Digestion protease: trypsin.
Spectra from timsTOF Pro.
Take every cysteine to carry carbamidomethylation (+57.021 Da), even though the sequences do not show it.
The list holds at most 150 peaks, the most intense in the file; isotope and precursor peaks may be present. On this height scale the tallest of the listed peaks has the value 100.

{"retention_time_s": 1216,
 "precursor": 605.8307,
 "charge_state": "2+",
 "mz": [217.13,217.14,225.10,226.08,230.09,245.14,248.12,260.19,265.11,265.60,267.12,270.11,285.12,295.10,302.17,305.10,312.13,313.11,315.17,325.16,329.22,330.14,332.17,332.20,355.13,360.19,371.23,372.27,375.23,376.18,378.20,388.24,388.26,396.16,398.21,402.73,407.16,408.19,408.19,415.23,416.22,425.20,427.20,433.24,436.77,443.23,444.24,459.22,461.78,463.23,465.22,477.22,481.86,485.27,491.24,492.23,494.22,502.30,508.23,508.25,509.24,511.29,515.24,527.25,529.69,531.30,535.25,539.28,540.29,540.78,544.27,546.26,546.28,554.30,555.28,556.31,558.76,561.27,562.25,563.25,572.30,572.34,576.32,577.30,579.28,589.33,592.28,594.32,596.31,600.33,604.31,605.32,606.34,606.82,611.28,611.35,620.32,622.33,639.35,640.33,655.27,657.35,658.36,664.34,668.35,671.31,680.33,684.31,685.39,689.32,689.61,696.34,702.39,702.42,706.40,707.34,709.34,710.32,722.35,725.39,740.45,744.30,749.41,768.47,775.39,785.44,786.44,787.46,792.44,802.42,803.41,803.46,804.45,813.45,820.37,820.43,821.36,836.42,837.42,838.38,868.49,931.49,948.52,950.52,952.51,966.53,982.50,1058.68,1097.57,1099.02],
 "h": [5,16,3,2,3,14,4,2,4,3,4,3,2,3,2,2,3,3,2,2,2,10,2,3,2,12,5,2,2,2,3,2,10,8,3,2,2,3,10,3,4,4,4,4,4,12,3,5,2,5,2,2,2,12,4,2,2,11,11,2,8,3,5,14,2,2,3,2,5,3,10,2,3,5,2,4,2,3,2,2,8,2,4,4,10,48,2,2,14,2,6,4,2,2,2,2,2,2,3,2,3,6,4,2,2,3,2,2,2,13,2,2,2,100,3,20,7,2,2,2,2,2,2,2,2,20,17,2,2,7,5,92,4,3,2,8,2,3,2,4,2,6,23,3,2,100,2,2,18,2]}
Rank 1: LMYTLSNQIK
P(correct): 99%
Share of listed intensity explained: 53% | Bonds covered: 7 of 9 | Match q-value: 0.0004
Peak annotations:
217.14 → a2
245.14 → b2
302.17 → int TLS
312.13 → int SNQ-H2O
330.14 → int SNQ
360.19 → int YTL-H2O
371.23 → y3-NH3
378.20 → int YTL
388.26 → y3
396.16 → int MYT
408.19 → b3
443.23 → int LSNQ
485.27 → y4-NH3
491.24 → b4-H2O
502.30 → y4
540.29 → y9-H2O 2+
540.78 → y9-H2O 2+ M+1
572.30 → y5-NH3
589.33 → y5
622.33 → b5
685.39 → y6-NH3
702.42 → y6
803.46 → y7
948.52 → y8-H2O
966.53 → y8
1097.57 → y9